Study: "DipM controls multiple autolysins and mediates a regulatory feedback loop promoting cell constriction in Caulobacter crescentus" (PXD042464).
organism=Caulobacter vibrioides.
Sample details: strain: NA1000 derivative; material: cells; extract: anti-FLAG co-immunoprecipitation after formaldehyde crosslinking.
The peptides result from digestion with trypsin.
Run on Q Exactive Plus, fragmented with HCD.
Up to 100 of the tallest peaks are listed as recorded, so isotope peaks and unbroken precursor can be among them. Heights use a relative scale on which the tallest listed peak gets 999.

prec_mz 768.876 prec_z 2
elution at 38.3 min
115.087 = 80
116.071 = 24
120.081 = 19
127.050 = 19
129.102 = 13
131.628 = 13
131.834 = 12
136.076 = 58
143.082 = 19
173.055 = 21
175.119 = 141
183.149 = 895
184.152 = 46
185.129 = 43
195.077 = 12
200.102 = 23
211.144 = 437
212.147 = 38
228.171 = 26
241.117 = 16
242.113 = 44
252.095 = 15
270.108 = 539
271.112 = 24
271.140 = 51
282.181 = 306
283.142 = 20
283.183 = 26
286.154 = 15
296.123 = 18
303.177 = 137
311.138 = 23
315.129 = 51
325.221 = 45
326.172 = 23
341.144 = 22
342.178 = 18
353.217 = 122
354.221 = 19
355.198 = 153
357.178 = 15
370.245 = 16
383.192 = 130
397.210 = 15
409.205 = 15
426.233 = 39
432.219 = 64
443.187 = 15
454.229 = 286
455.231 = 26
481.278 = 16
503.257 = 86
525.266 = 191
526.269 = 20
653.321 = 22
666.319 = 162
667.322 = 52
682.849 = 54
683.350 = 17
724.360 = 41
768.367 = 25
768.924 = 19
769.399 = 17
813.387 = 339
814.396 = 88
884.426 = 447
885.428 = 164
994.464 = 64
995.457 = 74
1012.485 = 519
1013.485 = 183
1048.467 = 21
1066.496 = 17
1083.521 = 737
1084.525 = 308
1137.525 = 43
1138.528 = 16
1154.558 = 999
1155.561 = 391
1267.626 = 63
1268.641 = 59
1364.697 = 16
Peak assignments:
- internal AA-CO, 115.087
- immonium F, 120.081
- immonium Y, 136.076
- internal AA, 143.082
- b2, 173.055
- y1, 175.119
- internal PI-CO, 183.149
- internal PI-CO isotope, 184.152
- internal IA, 185.129
- internal AQ, 200.102
- internal PI, 211.144
- internal PI isotope, 212.147
- a3, 242.113
- b3-H2O, 252.095
- b3, 270.108
- b3 isotope, 271.112
- internal AAQ, 271.140
- internal PIA, 282.181
- internal FY-CO, 283.142
- internal PIA isotope, 283.183
- y3-NH3, 286.154
- y3, 303.177
- internal FY, 311.138
- internal DPI, 326.172
- internal AAQA, 342.178
- internal PIAA, 353.217
- internal PIAA isotope, 354.221
- a4, 355.198
- b4, 383.192
- internal DPIA, 397.210
- a5, 426.233
- y4, 432.219
- b5, 454.229
- b5 isotope, 455.231
- internal PIAAQ, 481.278
- y5, 503.257
- b6, 525.266
- b6 isotope, 526.269
- b7, 653.321
- y6, 666.319
- y6 isotope, 667.322
- y13++, 682.849
- y13++ isotope, 683.350
- b8, 724.360
- y7, 813.387
- y7 isotope, 814.396
- y8, 884.426
- y8 isotope, 885.428
- y9-H2O, 994.464
- y9-NH3, 995.457
- y9, 1012.485
- y9 isotope, 1013.485
- y10-NH3, 1066.496
- y10, 1083.521
- y10 isotope, 1084.525
- y11-NH3, 1137.525
- y11-NH3 isotope, 1138.528
- y11, 1154.558
- y11 isotope, 1155.561
- y13, 1364.697
Interpretation: GDPIAAQAFYAEGAR
Est. probability: 99%
Close rivals: none
Elemental formula: C68H101N19O22
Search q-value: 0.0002
Source protein: Soluble lytic murein transglycosylase SdpA (sdpA, A0A0H3C7P1)
Observed mass: 1535.737 Da
Termini: one end was not made by the enzyme
Order taken from the database: G1-D2, G13-A14